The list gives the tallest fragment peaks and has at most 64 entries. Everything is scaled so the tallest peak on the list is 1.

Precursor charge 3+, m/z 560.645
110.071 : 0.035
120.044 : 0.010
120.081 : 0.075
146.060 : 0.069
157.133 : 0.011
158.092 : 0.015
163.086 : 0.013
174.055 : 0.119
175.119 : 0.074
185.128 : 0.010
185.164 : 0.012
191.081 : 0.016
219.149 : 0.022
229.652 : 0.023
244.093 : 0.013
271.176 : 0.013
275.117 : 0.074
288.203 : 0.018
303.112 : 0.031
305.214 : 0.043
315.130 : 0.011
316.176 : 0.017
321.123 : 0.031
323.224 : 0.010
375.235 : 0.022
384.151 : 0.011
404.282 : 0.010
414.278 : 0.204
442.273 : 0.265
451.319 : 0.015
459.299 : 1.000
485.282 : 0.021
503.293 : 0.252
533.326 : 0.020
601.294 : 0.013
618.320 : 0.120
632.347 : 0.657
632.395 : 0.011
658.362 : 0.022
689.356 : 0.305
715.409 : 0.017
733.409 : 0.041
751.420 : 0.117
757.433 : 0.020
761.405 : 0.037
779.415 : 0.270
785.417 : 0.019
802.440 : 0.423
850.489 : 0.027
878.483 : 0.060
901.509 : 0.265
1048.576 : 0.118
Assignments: y_1 = 175.119, y_2 = 288.203, y_3 = 375.235, y_4 = 503.293, y_5 = 618.320, y_6 = 689.356, y_7 = 802.440, y_8 = 901.509, y_9 = 1048.576, b_1 = 442.273, b_2 = 632.347, b_3 = 779.415, b_4 = 878.483, y_1-NH3 = 158.092, y_2-NH3 = 271.176, y_4-H2O = 485.282, y_5-NH3 = 601.294, y_7-NH3 = 785.417, b_3-H2O = 761.405, a_1 = 414.278, a_3 = 751.420, a_4 = 850.489, internal LA-CO = 157.133, internal LA = 185.128, internal DQ = 244.093, internal ADQ = 315.130, H immonium = 110.071, F immonium = 120.081, tag ion = 305.214
Likeliest peptide: [TMTpro]-HW[Trp->Kynurenin]FVLADQSLR [0.90]
Modifications: a TMTpro tag on the N-terminus and oxidation to kynurenine on W2
Formula: C71[13C]7H119N19[15N]2O20
Backbone bonds with an ion: 10 of 10
Neutral mass: 1678.913 Da
Residues the ladder does not order: none

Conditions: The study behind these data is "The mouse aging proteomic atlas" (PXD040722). Taxonomy: Mus musculus. Sample details: strain: C57BL/6J; genotype: wild type; mixed in run: ages 6, 15, 24 and 30 months. Enzymatic digestion was performed using trypsin. Data acquired on Orbitrap Fusion Lumos.